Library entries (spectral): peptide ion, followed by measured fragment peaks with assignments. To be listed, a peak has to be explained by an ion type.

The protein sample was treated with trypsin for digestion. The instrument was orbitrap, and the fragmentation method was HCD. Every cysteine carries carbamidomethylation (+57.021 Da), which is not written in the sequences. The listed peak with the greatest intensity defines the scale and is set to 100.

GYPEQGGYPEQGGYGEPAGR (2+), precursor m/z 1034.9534
136.076 4 imm(Y)
169.097 6 PA internal
199.109 9 PE-CO internal
227.102 17 PE internal
232.140 5 y(2)
355.162 27 PEQ internal
400.232 29 y(4)
469.204 4 PEQGG internal
586.299 10 y(6)
604.274 10 a(6)
632.262 21 b(6)
802.846 6 y(16)-H2O^2+
806.368 7 y(8)
811.868 6 y(16)^2+
824.353 9 a(8)
852.344 6 b(8)
863.391 18 y(9)
915.910 9 y(18)-H2O^2+
916.396 16 y(18)-NH3^2+
924.906 54 y(18)^2+
991.468 11 y(10)
1217.553 100 y(12)
1380.619 8 y(13)
1437.639 11 y(14)
1494.648 27 y(15)
1622.746 6 y(16)
1751.756 7 y(17)
Match probability: 99%

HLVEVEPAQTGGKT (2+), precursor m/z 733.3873
110.071 89 imm(H)
186.123 22 GK internal
223.155 84 a(2)
243.144 5 GGK internal
251.150 100 b(2)
297.156 7 PAQ internal
332.209 31 b(3)-H2O
350.219 19 b(3)
362.205 5 y(4)
463.246 9 y(5)
479.259 7 b(4)
578.330 5 b(5)
707.368 23 b(6)
759.399 39 y(8)
1116.539 16 y(11)
1215.621 32 y(12)
Match probability: 99%